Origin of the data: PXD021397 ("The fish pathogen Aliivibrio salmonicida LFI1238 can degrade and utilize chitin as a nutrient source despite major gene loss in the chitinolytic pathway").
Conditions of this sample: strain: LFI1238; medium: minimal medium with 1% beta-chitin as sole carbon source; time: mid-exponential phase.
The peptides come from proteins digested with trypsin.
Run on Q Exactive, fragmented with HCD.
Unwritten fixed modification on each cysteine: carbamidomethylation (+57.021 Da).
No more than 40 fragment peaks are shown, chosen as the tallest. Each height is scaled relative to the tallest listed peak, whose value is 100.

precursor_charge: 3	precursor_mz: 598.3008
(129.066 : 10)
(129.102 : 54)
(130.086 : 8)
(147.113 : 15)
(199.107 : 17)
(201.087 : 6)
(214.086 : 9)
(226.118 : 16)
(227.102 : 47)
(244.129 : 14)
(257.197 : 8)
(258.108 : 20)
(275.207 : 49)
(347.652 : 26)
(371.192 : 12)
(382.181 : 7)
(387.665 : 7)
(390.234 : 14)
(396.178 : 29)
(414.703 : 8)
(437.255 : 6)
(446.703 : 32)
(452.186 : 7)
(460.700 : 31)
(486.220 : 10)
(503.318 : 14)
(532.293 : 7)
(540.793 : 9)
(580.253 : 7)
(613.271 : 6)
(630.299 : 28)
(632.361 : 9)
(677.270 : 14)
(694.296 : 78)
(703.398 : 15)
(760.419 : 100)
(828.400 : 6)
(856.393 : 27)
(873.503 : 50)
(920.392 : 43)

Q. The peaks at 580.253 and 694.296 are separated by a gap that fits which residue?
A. The separation is 114.043, consistent with asparagine (N) at residue mass 114.043.

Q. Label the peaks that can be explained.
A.
147.113  y1+ +K
275.207  y2+ +K
390.234  y3+ +D
503.318  y4+ +L
632.361  y5+ +E
703.398  y6+ +A
760.419  y7+ +G
873.503  y8+ +I
437.255  y8++
580.253  b4+
694.296  b5+ +N
347.652  b5++
396.178  b6++ +P
920.392  b7+ +E
460.700  b7++
129.102  y1-H2O+
130.086  y1-NH3+
257.197  y2-H2O+
630.299  b5-CH4SO+
677.270  b5-NH3+
387.665  b6-NH3++
856.393  b7-CH4SO+
452.186  b7-NH3++
129.066  GA internal
199.107  PE-CO internal
201.087  AE internal
227.102  PE internal
244.129  DK internal
258.108  GAE internal
371.192  EIGA internal

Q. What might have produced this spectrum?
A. {"FM[+15.9949]RENPEIGAELDKK": "99%"}

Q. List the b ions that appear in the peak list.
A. b4, b5, b6 and b7.